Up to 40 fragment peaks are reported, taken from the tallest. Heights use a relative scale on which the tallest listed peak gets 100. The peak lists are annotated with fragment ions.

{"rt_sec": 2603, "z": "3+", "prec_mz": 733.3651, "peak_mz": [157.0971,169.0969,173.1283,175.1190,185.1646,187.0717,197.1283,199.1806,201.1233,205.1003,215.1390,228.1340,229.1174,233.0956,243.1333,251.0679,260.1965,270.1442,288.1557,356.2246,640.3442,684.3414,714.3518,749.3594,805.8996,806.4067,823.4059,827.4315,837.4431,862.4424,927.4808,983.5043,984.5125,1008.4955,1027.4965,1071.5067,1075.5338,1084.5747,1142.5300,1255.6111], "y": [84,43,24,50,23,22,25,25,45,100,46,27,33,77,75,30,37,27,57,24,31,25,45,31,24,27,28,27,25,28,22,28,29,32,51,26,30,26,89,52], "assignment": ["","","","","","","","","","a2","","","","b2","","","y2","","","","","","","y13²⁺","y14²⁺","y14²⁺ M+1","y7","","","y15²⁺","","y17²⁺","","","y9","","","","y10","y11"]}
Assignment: TMLELLNQLDGFSSHHDIK [99%]
Modifications: none
Elemental formula: C96H152N26O31S
Monoisotopic mass: 2197.0838 Da
Mass error: -4.7 ppm
Intensity explained: 37%
Neutral mass: 2197.073 Da

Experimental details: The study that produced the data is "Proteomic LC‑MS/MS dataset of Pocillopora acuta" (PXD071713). The sample material stems from Pocillopora acuta. Conditions of this sample: material: whole larvae (pool of 10); time: planula larva. Protease for the digest: trypsin. For these measurements the instrument was Q Exactive HF and fragmentation was done by HCD.